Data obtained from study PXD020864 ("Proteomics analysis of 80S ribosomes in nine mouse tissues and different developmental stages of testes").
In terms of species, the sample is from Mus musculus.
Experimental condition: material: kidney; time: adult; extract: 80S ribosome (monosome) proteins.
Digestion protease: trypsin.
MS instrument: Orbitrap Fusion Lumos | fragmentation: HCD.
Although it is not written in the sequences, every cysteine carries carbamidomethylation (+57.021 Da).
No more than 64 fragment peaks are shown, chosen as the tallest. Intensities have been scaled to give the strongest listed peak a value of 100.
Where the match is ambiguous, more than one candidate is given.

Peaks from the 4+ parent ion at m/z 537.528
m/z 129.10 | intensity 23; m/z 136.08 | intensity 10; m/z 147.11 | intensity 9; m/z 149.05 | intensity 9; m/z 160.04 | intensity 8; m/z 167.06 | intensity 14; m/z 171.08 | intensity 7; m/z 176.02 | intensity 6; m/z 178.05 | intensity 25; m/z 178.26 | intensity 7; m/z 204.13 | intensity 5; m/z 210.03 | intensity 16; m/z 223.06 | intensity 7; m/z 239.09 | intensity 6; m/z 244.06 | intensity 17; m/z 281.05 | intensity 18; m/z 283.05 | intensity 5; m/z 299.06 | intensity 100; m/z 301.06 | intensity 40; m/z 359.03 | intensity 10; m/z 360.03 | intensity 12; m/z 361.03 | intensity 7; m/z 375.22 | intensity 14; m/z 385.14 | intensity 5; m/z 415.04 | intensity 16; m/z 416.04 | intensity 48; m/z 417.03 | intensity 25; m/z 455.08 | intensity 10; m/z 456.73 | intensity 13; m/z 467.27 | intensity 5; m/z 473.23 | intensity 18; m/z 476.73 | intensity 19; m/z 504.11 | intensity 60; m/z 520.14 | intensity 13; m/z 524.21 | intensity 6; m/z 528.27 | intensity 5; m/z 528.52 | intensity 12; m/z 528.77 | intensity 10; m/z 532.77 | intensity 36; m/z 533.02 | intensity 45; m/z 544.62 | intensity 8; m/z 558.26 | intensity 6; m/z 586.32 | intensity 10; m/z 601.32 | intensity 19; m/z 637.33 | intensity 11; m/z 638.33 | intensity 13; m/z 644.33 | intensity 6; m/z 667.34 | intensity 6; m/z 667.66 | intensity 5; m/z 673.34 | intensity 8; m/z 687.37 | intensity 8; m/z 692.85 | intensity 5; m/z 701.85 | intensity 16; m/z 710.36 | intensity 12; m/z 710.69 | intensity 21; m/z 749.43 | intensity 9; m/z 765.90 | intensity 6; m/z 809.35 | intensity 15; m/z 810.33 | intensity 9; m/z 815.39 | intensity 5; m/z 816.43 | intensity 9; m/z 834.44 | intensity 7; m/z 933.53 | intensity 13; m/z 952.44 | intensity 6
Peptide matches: {"HMVHGATFAYVPSPQVLHR": "60%"}
Observed mass: 2146.083 Da
Explained peaks:
mz,ion
136.08,immonium Y
375.22,y6^2
467.27,y8^2
476.73,b9^2
533.02,parent-H2O^4
558.26,b10^2
749.43,y6
933.53,y8
952.44,b9